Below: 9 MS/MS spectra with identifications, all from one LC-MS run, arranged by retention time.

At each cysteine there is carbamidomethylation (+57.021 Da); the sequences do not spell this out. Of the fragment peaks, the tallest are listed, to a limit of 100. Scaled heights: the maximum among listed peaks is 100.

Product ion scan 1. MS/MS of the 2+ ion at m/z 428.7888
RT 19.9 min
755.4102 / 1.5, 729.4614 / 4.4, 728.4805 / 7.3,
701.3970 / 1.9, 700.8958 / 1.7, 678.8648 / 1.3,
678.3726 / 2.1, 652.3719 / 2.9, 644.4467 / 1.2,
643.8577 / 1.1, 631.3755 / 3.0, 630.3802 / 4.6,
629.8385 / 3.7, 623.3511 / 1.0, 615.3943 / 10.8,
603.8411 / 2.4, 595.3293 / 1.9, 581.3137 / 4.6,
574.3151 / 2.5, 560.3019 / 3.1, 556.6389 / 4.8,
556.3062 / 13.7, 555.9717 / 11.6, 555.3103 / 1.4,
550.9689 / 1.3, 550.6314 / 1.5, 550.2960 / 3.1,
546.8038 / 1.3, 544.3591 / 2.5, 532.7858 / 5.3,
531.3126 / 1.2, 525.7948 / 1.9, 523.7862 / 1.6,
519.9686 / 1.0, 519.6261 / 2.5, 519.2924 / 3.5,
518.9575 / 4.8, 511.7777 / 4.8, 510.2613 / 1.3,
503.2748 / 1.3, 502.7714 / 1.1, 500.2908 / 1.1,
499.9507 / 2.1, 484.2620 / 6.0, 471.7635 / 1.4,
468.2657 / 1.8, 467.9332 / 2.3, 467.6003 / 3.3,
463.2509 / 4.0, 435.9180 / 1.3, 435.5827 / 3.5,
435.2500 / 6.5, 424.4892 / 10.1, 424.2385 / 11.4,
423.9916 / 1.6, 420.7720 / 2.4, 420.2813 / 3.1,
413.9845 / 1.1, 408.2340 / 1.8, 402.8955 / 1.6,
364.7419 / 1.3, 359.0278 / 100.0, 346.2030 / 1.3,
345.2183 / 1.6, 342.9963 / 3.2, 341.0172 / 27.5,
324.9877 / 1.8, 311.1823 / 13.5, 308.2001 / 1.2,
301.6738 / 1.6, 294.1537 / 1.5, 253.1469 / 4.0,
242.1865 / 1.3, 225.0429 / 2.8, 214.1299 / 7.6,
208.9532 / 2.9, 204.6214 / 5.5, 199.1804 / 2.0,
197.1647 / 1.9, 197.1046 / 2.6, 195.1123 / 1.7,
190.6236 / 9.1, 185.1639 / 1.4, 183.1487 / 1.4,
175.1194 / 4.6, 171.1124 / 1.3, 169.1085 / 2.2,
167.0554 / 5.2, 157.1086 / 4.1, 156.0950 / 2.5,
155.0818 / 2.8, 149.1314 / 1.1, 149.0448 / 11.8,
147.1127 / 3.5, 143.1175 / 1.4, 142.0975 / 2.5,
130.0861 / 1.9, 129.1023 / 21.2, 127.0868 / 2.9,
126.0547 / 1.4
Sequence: KLAAKGLR (85%) / none of these (15%)
Peaks accounted for: 157.11 y(1)-H2O, 175.12 y(1), 242.19 b(2), 308.20 y(6)++, 364.74 y(7)++, 420.28 parent-NH3++, 544.36 y(5), 615.39 y(6), 728.48 y(7)

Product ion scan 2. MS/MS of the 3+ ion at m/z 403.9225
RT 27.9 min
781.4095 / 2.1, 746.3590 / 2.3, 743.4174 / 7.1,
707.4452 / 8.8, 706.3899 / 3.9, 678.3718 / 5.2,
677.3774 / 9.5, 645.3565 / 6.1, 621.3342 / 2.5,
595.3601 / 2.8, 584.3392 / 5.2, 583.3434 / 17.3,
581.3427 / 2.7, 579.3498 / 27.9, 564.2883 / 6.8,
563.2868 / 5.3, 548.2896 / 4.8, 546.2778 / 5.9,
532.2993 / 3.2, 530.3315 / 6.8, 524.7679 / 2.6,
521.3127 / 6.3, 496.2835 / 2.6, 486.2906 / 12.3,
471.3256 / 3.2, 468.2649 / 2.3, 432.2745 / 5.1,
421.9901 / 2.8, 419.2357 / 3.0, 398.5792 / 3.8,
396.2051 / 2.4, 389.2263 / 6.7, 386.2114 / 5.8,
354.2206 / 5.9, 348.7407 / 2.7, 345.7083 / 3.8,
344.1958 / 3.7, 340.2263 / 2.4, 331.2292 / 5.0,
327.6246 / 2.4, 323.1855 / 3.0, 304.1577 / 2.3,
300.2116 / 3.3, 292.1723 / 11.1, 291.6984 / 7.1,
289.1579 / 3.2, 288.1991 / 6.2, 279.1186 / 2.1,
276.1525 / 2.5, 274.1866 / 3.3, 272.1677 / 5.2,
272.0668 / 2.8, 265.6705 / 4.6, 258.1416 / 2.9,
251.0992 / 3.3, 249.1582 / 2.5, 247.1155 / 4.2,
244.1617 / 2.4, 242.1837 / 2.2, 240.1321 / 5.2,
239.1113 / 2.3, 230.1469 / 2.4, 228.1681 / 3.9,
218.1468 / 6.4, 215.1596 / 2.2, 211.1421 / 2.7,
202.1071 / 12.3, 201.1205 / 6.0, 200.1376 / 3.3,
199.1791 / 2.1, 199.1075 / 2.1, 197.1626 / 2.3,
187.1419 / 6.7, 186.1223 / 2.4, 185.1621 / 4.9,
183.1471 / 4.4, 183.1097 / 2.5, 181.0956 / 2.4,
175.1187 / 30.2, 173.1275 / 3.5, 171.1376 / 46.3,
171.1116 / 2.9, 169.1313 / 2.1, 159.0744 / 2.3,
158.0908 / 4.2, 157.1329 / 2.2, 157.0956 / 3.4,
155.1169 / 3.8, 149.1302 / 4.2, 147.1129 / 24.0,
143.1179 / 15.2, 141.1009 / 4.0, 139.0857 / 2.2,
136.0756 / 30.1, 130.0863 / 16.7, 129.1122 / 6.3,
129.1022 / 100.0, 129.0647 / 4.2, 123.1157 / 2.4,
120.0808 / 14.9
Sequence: KTKVGLPPLEK (95%)
Peaks accounted for: 129.10 y(1)-H2O, 130.09 y(1)-NH3, 147.11 y(1), 171.11 b(3)-NH3++, 230.15 b(2), 249.16 b(5)-NH3++, 258.14 y(2)-H2O, 276.15 y(2), 292.17 y(5)++, 340.23 b(3)-H2O, 354.22 b(7)-NH3++, 486.29 y(4), 583.34 y(5), 707.45 b(7)-NH3

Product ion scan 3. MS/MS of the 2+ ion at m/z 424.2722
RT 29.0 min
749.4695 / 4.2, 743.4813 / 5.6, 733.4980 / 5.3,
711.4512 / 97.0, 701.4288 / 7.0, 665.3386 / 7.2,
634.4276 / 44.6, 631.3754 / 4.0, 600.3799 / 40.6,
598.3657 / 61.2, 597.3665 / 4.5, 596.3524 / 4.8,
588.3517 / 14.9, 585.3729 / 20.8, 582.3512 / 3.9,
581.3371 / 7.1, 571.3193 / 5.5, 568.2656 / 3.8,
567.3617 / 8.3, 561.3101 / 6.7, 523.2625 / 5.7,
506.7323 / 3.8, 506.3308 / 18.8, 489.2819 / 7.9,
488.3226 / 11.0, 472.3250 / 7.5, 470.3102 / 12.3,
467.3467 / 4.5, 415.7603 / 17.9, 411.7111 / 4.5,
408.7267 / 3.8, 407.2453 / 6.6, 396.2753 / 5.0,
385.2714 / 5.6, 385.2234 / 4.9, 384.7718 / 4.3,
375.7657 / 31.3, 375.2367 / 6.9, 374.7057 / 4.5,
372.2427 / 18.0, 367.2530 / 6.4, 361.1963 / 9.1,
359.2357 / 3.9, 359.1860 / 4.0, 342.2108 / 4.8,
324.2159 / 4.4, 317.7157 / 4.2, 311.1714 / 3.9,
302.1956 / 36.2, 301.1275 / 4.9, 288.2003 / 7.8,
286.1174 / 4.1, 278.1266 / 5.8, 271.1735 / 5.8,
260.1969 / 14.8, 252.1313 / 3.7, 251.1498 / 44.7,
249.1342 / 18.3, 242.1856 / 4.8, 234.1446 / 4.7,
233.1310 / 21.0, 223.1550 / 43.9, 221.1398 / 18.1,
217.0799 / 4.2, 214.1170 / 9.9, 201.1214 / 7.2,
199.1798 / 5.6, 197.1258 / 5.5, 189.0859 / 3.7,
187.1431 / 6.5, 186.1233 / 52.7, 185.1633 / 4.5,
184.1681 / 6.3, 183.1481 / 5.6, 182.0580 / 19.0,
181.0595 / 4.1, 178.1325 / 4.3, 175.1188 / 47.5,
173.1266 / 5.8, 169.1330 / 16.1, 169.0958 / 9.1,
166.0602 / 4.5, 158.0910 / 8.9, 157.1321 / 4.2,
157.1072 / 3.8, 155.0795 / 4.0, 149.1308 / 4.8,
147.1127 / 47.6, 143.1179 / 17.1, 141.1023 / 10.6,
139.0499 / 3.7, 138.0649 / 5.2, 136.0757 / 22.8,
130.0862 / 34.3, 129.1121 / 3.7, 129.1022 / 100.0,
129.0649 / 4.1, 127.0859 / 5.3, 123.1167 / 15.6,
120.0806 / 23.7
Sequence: NVKFVLK (99%)
Peaks accounted for: 120.08 imm F, 129.10 y(1)-H2O, 130.09 y(1)-NH3, 147.11 y(1), 186.12 a(2), 214.12 b(2), 242.19 y(2)-H2O, 260.20 y(2), 317.72 y(5)++, 342.21 b(3), 367.25 y(6)++, 375.24 internal VKF, 415.76 parent-NH3++, 488.32 y(4)-H2O, 489.28 b(4), 506.33 y(4), 571.32 b(5)-NH3, 588.35 b(5), 634.43 y(5), 701.43 b(6), 733.50 y(6)

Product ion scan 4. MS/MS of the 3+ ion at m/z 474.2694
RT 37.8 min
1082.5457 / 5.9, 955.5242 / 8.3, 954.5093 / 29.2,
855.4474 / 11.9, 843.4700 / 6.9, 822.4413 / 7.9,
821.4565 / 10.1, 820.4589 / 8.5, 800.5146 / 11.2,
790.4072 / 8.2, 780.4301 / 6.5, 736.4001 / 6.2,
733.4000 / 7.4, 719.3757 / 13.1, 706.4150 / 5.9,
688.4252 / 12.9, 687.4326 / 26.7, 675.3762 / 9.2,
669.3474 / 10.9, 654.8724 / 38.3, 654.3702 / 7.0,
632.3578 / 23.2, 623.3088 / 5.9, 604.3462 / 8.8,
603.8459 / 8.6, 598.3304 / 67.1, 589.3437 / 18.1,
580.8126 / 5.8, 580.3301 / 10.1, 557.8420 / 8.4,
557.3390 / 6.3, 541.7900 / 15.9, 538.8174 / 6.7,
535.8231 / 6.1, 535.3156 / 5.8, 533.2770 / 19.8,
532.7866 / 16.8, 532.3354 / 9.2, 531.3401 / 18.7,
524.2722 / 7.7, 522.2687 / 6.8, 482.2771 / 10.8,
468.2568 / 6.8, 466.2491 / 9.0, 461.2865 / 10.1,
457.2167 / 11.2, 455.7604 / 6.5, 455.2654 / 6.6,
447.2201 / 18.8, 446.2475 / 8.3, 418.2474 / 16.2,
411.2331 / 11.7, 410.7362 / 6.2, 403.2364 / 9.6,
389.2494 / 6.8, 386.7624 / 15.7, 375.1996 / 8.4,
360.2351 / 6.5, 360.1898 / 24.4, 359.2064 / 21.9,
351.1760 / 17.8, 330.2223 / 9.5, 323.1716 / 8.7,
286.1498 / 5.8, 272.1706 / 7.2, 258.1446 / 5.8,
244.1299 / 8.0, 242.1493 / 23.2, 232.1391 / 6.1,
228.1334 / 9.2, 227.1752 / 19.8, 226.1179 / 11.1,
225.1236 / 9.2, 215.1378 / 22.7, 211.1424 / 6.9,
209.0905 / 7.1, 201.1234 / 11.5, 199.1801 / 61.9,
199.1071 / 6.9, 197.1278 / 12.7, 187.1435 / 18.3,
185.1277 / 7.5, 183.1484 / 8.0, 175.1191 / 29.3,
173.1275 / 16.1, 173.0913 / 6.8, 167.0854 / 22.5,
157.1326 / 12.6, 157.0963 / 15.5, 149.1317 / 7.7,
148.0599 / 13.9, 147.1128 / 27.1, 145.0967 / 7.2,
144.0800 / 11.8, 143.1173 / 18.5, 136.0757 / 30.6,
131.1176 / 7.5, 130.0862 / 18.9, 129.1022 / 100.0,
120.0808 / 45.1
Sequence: DKTIIM[+15.9949]WKLTR (90%)
Peaks accounted for: 173.09 b(3)++, 175.12 y(1), 226.12 b(2)-H2O, 244.13 b(2), 351.18 b(6)-NH3++, 389.25 y(3), 482.28 y(7)++, 538.82 y(8)++, 557.34 y(9)-CH4SO++, 557.84 y(9)-CH4SO++ isotope, 580.33 y(9)-H2O++, 589.34 y(9)++

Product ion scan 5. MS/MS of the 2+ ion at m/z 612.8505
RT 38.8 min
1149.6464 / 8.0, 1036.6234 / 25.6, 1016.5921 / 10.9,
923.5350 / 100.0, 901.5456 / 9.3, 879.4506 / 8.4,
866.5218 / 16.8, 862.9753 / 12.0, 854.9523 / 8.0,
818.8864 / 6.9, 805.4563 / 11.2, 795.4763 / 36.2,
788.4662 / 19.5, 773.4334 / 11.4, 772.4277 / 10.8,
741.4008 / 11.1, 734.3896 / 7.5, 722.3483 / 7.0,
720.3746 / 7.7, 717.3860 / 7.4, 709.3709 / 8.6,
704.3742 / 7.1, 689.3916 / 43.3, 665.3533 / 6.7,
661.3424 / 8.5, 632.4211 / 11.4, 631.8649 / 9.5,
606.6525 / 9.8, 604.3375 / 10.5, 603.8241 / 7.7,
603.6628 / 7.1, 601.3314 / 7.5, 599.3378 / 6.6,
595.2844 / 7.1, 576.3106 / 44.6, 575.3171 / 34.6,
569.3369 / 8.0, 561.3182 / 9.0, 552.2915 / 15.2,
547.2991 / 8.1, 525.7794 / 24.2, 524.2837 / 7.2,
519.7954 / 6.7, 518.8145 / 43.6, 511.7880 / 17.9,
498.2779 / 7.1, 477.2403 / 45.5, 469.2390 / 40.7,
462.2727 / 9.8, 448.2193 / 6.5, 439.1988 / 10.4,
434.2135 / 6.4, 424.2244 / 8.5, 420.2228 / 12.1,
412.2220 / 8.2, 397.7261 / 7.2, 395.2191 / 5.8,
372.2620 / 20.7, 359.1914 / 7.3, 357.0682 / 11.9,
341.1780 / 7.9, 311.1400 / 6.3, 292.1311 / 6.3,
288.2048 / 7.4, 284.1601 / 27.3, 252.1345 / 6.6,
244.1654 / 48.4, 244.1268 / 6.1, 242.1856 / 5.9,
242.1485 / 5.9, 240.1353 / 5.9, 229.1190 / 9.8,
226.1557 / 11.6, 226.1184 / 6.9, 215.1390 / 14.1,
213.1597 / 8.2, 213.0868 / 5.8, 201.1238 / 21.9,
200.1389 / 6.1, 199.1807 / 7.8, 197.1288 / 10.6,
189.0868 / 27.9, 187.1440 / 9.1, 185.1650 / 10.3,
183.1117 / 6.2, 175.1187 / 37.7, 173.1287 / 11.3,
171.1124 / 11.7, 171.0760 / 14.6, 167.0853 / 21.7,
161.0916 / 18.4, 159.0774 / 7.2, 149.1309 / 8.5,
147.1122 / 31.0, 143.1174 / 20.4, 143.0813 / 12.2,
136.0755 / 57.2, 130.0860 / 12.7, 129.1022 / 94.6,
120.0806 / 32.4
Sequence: STIGAYFLKPK (99%)
Peaks accounted for: 120.08 imm F, 129.10 y(1)-H2O, 130.09 y(1)-NH3, 136.08 imm Y, 147.11 y(1), 161.09 a(2), 171.08 b(2)-H2O, 189.09 b(2), 226.16 y(2)-H2O, 242.15 internal IGA, 244.17 y(2), 284.16 b(3)-H2O, 292.13 internal GAY, 341.18 b(4)-H2O, 359.19 b(4), 372.26 y(3), 412.22 b(5)-H2O, 424.22 internal YFL, 439.20 internal GAYF, 462.27 y(8)++, 518.81 y(9)++, 569.34 y(10)++, 604.34 parent-NH3++, 632.42 y(5), 722.35 b(7)-H2O, 795.48 y(6), 866.52 y(7), 923.54 y(8), 1036.62 y(9)
Probable co-eluting peptide: LDKSQIHDIVLVGGSTR, 3+, precursor 613.34. Ions: 175.12 y(1), 229.12 b(2), 420.22 y(4), 477.24 y(5), 576.31 y(6), 689.39 y(7), 788.47 y(8), 901.55 y(9)

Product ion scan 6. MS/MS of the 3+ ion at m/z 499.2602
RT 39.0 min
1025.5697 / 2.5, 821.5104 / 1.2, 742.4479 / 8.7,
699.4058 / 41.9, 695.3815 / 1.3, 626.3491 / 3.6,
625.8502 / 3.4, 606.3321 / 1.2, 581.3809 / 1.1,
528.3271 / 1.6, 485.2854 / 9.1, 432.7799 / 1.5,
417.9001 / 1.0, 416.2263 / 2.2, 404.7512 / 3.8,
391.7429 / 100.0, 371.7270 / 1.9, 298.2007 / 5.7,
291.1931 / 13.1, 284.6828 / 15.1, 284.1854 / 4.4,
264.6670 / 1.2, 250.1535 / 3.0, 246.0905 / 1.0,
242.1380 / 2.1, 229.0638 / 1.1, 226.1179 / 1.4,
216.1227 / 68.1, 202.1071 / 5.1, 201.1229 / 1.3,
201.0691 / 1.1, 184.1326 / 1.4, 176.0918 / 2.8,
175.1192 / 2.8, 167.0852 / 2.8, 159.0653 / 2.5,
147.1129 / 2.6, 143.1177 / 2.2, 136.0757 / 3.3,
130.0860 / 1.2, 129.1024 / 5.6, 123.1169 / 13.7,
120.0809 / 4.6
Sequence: MNPQSAFFQGKLK (90%)
Peaks accounted for: 120.08 imm F, 129.10 y(1)-H2O, 130.09 y(1)-NH3, 147.11 y(1), 229.06 b(2)-NH3, 246.09 b(2), 625.85 y(11)++, 626.35 y(11)++ isotope, 1025.57 y(9)

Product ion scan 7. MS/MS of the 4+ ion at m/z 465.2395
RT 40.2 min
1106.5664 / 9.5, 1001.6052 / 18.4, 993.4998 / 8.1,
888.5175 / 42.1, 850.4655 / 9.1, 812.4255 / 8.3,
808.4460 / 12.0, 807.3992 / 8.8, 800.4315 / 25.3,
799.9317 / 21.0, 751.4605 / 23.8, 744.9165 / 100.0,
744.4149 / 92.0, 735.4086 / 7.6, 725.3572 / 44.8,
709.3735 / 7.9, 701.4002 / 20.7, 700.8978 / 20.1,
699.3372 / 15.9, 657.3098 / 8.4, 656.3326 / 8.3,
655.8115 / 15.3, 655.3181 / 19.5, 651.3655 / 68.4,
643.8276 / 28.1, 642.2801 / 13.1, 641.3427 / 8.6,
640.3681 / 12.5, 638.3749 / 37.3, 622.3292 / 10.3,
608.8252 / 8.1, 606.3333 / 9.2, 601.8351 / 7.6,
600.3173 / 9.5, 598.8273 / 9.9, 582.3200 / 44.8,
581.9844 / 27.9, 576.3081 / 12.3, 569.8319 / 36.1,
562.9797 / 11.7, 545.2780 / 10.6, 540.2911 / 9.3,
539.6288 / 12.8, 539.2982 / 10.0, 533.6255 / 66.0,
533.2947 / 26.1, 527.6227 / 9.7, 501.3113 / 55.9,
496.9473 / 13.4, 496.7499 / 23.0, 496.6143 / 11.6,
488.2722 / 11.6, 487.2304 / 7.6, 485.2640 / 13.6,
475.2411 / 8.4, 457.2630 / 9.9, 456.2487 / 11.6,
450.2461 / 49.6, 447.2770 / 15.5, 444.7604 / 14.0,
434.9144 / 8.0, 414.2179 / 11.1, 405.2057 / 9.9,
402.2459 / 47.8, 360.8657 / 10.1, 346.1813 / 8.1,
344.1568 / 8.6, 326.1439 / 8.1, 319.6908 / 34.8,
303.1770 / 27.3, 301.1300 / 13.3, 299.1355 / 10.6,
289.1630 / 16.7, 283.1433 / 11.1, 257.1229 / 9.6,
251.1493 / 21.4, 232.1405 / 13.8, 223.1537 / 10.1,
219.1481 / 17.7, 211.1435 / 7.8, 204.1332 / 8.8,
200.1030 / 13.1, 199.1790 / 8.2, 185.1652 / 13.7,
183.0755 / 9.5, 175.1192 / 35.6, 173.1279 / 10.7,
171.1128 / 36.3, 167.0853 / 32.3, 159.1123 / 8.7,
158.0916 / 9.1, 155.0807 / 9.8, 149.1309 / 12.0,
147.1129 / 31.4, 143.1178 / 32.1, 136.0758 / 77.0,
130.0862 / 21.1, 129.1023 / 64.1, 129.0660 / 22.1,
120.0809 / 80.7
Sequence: GRKFYGPEGPYGVFAGR (99%)
Peaks accounted for: 120.08 imm F, 136.08 imm Y, 158.09 y(1)-NH3, 175.12 y(1), 232.14 y(2), 303.18 y(3), 346.18 b(6)-H2O++, 450.25 y(4), 496.75 b(9)++, 545.28 b(10)++, 606.33 y(6), 655.32 b(12)++, 709.37 b(6)
Probable co-eluting peptide: LGAQSVYHLHIHVLGGR, 4+, precursor 465.01. Ions: 171.11 b(2), 289.16 y(3), 402.25 y(4), 501.31 y(5), 638.37 y(6), 751.46 y(7), 888.52 y(8), 1001.61 y(9), 1106.57 b(10)

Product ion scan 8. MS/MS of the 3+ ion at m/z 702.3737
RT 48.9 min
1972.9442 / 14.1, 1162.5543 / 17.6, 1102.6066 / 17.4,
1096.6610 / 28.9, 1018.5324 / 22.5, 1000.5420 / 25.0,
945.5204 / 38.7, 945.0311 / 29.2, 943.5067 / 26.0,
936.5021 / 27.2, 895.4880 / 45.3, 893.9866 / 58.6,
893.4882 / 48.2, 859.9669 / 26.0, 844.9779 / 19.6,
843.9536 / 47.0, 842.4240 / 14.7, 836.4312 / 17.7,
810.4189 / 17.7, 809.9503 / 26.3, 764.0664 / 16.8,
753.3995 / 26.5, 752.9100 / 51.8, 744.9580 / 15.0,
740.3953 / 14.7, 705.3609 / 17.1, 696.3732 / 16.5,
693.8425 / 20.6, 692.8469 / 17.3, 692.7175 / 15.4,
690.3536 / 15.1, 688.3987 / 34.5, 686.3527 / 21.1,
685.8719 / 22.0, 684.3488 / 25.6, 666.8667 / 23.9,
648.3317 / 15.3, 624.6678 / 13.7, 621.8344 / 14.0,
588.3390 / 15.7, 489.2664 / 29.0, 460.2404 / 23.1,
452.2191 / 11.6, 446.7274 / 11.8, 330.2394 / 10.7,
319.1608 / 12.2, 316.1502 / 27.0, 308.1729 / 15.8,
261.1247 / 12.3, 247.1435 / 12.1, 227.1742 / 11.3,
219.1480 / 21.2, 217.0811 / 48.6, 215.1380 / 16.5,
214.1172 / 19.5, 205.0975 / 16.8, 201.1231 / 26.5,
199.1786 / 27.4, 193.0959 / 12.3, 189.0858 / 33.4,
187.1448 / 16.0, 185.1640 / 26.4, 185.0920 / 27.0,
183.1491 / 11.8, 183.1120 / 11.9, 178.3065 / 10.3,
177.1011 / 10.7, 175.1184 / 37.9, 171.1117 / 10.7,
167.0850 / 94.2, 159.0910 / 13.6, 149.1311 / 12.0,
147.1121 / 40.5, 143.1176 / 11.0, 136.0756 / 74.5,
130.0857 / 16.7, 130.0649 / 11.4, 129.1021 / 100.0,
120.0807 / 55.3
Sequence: SEVATLTAAGKEVM[+15.9949]LVGIGDK (90%)
Peaks accounted for: 129.10 y(1)-H2O, 130.09 y(1)-NH3, 147.11 y(1), 189.09 a(2), 217.08 b(2), 316.15 b(3), 319.16 y(3), 489.27 y(5), 588.34 y(6), 666.87 y(13)++, 684.35 b(7)-H2O, 693.84 b(14)-H2O++, 696.37 parent-H2O+++, 752.91 y(15)++, 859.97 y(17)++, 893.99 b(18)++, 895.49 y(18)++, 936.50 y(19)-NH3++, 945.03 y(19)++, 1000.54 y(20)-H2O++

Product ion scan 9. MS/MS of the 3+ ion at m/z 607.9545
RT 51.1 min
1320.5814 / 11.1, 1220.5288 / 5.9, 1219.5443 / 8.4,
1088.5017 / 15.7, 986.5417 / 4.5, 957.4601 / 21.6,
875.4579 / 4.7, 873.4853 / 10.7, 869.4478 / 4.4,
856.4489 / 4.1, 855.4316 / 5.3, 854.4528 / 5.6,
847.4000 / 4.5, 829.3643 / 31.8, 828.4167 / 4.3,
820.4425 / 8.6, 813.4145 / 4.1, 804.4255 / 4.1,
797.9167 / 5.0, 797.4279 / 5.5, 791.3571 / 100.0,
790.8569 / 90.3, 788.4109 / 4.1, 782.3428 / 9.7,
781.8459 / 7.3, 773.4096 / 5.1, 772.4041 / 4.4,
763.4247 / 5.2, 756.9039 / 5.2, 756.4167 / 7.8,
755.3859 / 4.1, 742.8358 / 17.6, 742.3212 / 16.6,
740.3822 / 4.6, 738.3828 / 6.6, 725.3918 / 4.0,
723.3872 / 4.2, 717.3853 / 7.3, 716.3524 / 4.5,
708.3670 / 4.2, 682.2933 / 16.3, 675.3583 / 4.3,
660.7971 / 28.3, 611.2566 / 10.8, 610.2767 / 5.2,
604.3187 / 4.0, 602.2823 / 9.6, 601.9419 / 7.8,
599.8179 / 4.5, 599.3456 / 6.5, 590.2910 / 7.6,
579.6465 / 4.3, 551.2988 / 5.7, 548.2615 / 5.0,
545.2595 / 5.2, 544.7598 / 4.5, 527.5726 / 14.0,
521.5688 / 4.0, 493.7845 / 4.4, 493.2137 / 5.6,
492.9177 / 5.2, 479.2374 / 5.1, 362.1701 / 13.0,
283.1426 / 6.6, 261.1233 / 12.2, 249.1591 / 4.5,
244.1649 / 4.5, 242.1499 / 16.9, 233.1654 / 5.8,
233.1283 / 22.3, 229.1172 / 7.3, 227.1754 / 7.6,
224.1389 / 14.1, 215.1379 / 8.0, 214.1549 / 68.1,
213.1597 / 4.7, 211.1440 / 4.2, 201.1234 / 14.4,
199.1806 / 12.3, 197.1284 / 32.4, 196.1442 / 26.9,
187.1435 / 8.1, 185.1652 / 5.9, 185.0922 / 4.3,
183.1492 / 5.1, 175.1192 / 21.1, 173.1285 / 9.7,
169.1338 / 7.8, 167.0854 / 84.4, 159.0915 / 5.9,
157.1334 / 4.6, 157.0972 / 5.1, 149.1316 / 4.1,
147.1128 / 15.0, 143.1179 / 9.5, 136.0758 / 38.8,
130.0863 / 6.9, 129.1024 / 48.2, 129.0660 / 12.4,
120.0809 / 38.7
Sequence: QIPYTMMKFACFER (99%)
Peaks accounted for: 120.08 imm F, 136.08 imm Y, 175.12 y(1), 214.15 a(2), 224.14 b(2)-H2O, 242.15 b(2), 362.17 internal PYT, 479.24 y(7)++, 493.21 internal PYTM, 527.57 y(12)+++, 544.76 y(8)++, 545.26 y(8)++ isotope, 601.94 parent-H2O+++, 602.28 parent-NH3+++, 610.28 y(9)++, 611.26 y(4), 660.80 y(10)++, 682.29 y(5), 716.35 b(6)-H2O, 742.32 y(11)++, 781.85 y(12)-H2O++, 782.34 y(12)-NH3++, 790.86 y(12)++, 791.36 y(12)++ isotope, 829.36 y(6), 847.40 y(13)++, 957.46 y(7), 1088.50 y(8), 1219.54 y(9), 1320.58 y(10)

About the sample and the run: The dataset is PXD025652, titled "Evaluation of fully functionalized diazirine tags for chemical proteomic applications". Species sampled: Homo sapiens. Protease: trypsin. The instrument was Orbitrap Fusion Lumos, and the fragmentation method was HCD.